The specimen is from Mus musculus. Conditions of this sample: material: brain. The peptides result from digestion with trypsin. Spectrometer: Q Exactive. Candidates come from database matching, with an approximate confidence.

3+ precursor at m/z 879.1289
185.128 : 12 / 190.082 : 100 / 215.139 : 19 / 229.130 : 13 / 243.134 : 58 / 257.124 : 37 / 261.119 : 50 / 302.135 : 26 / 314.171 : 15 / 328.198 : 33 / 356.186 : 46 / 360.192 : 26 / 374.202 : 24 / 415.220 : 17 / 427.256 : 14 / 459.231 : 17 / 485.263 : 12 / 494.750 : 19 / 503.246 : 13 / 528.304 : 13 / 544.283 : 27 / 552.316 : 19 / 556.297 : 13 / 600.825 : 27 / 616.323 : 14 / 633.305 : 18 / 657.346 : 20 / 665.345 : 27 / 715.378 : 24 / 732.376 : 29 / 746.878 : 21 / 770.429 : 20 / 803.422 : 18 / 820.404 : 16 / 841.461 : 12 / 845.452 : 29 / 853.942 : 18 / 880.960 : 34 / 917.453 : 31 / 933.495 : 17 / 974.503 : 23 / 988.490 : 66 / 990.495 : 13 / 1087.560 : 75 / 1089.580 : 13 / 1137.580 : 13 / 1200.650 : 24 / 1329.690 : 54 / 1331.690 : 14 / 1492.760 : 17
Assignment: VGAGAPVYMAAVLEYLTAEILELAGN
Confidence in the match: 0.99
Elemental formula: C120H191N27O37S; Calculated mass: 2634.3615 Da; Mass error: +1.3 ppm; Matched intensity: 60%; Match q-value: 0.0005; Precursor neutral mass: 2634.365 Da; Peptide ends: one end was not made by the enzyme; Order taken from the database: V1-A3, G4-V7, M9-A10, L16-I20, G25-N26
Fragment assignments: {"y2": 190.082, "b12": 1087.560, "b11": 988.490, "LE internal": 243.134, "b14": 1329.690, "y3": 261.119, "GAGA internal": 257.124, "b10": 917.453, "TAE internal": 302.135, "PVY internal": 360.192, "y4": 374.202, "b8": 715.378, "b13": 1200.650, "LT internal": 215.139, "b7": 552.316, "PVYMAA internal": 633.305, "y23+++": 803.422, "LTAE internal": 415.220, "b15": 1492.760, "AEI internal": 314.171, "AEIL internal": 427.256, "y6": 616.323, "y5": 503.246, "LA internal": 185.128, "EILE internal": 485.263}